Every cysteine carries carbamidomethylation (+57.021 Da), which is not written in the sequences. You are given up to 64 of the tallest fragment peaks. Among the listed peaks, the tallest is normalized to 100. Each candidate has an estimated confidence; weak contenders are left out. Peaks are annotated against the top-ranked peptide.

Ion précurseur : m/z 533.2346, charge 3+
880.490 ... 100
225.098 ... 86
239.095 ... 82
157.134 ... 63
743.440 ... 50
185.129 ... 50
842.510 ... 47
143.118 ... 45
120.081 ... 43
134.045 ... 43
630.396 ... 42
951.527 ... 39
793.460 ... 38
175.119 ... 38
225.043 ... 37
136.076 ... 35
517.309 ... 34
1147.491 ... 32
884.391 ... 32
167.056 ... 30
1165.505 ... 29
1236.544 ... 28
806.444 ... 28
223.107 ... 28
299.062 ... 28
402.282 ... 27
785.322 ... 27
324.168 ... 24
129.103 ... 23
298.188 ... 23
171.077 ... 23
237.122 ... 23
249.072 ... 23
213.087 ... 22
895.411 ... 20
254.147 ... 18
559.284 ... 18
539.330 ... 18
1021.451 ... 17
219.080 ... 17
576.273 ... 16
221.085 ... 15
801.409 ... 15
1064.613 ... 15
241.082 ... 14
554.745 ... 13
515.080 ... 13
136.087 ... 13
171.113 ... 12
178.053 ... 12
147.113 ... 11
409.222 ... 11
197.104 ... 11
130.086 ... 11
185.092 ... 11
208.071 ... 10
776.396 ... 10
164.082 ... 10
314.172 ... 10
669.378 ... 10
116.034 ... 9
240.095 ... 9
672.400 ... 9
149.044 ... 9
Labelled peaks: 116.03 y1-H2O; 134.05 y1; 136.08 Imm-Y; 136.09 a1; 164.08 b1; 249.07 y2; 554.75 b10++; 785.32 b7; 884.39 b8; 1021.45 b9; 1147.49 b11-H2O; 1165.51 b11; 1236.54 b12
Peptide: [Delta:H(2)C(2)]-HGSYENAVHSGALDD, moderate, 80%

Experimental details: Sample origin: Mus musculus. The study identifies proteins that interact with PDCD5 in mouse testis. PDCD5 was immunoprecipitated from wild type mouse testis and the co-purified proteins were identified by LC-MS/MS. Sample conditions: material: testis; genotype: wild type; extract: PDCD5 immunoprecipitate. Protease: trypsin. Data acquired on Q Exactive Plus. Where isotope peaks gave a fragment's charge, it was converted to its singly charged m/z.